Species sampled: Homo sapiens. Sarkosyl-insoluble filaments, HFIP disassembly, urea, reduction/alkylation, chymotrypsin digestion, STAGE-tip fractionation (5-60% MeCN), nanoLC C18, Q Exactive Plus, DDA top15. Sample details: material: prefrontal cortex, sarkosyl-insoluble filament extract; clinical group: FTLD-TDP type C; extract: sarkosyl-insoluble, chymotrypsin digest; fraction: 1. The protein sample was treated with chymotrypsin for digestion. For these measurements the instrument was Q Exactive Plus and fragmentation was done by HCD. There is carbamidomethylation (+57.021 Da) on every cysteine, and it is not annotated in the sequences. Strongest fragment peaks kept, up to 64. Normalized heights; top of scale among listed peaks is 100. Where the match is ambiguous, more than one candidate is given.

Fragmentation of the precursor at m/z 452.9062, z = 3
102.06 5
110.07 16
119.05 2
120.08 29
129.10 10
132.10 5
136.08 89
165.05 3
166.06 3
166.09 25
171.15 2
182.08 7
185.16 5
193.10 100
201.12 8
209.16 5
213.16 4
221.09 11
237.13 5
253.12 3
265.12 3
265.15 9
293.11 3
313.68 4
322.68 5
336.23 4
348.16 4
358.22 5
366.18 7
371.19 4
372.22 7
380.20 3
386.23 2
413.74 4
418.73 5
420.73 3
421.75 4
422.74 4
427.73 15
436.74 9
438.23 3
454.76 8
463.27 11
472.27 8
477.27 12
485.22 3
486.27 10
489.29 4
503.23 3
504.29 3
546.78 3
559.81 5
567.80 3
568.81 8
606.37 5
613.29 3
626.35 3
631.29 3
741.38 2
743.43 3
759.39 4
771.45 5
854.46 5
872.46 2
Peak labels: y1 +F = 166.09 | y2 +V = 265.15 | y6 = 771.45 | y6(2+) = 386.23 | y7(2+) +H = 454.76 | y8(2+) +V = 504.29 | y9(2+) +E = 568.81 | b2 +GY = 221.09 | b9(2+) = 546.78 | y9-H2O(2+) = 559.81 | a2 = 193.10 | int. LV-CO = 185.16 | int. LV = 213.16 | int. VH = 237.13 | int. YE-CO = 265.12 | int. YE = 293.11 | int. EVH = 366.18 | int. EVHH = 503.23 | Imm-E = 102.06 | Imm-H = 110.07 | Imm-F = 120.08 | Imm-Y = 136.08
Best candidate: GYEVHHQKLVF (99%)
Mods: none; Chemical formula: C64H93N17O16; Precursor error: -1.4 ppm; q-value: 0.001; Protein's organism: Homo sapiens; Peptide ends: one end was not made by the enzyme; Order not shown by the fragments: G1-Y2, H6-L9